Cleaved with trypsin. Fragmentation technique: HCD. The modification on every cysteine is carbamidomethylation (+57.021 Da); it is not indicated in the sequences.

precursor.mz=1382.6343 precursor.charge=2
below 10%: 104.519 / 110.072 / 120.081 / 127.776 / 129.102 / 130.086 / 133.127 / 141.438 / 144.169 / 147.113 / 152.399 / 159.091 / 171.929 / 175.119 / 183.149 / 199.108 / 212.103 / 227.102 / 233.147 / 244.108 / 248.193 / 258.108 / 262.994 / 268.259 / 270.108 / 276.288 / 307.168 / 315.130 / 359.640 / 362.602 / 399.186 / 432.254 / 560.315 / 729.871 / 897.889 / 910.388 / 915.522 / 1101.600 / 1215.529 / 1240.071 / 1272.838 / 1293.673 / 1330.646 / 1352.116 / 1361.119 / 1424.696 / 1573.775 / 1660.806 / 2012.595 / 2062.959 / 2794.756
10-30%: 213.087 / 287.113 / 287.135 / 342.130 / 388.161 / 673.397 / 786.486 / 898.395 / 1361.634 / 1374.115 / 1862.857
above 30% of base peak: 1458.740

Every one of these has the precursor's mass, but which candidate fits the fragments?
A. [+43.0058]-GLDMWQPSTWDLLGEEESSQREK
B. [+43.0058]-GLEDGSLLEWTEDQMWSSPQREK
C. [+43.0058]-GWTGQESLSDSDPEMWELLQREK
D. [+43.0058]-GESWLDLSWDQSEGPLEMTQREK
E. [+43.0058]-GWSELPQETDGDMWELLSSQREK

[+43.0058]-GWTGQESLSDSDPEMWELLQREK (C).

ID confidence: very strong, 99%
Ion assignments: {"129.102": "y1-H2O", "130.086": "y1-NH3", "147.113": "y1", "159.091": "imm W", "199.108": "PE-CO internal", "213.087": "DP internal", "227.102": "PE internal", "258.108": "QE internal", "287.113": "b2", "287.135": "TGQ internal", "315.130": "GQE internal", "342.130": "DPE internal", "388.161": "b3", "432.254": "y3", "560.315": "y4", "673.397": "y5", "729.871": "y11++", "786.486": "y6", "915.522": "y7", "1101.600": "y8", "1374.115": "prec-NH3++", "1458.740": "y11", "1573.775": "y12", "1660.806": "y13", "1862.857": "y15", "2062.959": "y17"}